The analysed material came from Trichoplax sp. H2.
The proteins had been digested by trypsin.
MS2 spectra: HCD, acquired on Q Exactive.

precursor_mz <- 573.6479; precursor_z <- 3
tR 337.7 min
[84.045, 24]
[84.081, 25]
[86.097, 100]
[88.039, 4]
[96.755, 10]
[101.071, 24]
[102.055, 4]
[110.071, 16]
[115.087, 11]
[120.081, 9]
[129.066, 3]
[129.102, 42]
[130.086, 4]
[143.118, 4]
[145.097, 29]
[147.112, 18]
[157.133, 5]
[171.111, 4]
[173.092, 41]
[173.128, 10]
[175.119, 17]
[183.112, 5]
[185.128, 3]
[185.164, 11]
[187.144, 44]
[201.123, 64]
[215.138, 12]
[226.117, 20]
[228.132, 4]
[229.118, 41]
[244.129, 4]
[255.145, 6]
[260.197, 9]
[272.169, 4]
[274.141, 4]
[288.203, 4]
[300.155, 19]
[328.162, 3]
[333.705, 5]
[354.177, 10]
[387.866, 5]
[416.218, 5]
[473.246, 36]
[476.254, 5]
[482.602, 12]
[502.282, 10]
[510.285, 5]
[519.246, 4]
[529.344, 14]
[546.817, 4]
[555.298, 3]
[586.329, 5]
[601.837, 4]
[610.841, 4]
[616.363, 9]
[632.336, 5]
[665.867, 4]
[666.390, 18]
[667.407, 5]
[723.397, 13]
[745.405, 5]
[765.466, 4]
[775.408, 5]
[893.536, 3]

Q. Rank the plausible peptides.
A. {"TATPQQAQQVHLQLR": 0.99}

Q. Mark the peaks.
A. 86.097 imm L/I, 173.092 b2, 145.097 a2, 101.071 imm Q, 84.045 imm Q-NH3, 175.119 y1, 110.071 imm H, 529.344 y4, 723.397 y12^2, 482.602 y12^3, 354.177 internal PQQ, 333.705 y5^2, 274.141 b3, 765.466 y6, 610.841 y10^2, 546.817 y9^2, 288.203 y2, 328.162 internal QQA, 893.536 y7